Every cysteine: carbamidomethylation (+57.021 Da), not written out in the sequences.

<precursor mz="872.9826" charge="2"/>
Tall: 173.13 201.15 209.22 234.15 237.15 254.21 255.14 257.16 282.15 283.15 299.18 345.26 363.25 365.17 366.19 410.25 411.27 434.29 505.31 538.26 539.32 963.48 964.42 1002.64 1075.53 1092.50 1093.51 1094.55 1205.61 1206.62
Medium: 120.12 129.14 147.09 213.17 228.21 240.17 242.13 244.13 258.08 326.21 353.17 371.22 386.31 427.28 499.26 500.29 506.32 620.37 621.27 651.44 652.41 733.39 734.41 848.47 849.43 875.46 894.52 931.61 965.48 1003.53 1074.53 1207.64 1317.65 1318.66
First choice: SIVNDTIASFVVLPNR
Posterior probability: 90%
Not ruled out: none
Modifications: none; Theoretical neutral mass: 1743.9519 Da; Matched intensity: 15%; Cleavages seen: 5 of 15; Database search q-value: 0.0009; Source protein: Uncharacterized protein (A0A913X2B3); Protein's organism: Exaiptasia diaphana; Observed mass: 1743.951 Da
Ion assignments: b3-H2O at 282.15, a2 at 173.13, b2 at 201.15, y9 at 1002.64, y3 at 386.31, F immonium at 120.12, y4 at 499.26, y8 at 931.61, y9 isotope at 1003.53

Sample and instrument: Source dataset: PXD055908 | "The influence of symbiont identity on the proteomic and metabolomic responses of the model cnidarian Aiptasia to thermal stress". Derived from Exaiptasia diaphana. Experimental condition: material: host tissue fraction (symbionts removed). The protease used was trypsin. Instrument and fragmentation method: Orbitrap Fusion Lumos, HCD. MS2 resolution: low (0.5 m/z tolerance).